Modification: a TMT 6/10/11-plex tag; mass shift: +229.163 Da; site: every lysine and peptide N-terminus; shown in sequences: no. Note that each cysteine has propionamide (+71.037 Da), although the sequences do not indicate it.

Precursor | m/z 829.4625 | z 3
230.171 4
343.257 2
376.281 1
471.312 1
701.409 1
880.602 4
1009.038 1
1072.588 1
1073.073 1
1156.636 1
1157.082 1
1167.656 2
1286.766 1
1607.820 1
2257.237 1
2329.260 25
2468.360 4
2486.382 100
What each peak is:
m/z 230.171: whole tag
m/z 343.257: b(1)
m/z 376.281: y(1)
m/z 471.312: b(2)
m/z 701.409: b(4)
m/z 880.602: y(3)
m/z 1072.588: y(13)++
m/z 1286.766: y(6)
m/z 2486.382: precursor
Peptide: LQTELEQEYQDKFK
ID confidence: 90%
Other possibilities: none
PTMs: only the fixed ones
Elemental formula: C104[13C]12H183N22[15N]3O34
Calculated monoisotopic mass: 2485.3673 Da
Error: -0.7 ppm
Share of listed intensity explained: 76%
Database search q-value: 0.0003
Residues whose order the peaks leave open: T3-E4, L5-E8, Y9-D11, K12-F13

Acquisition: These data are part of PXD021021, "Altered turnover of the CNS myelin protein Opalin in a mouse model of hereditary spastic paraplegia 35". Taxon: Mus musculus. The protease here was trypsin. Tandem mass spectra were obtained on LTQ Orbitrap Velos. Multiply charged fragments may be listed at their singly charged m/z, since the data were charge-deconvoluted.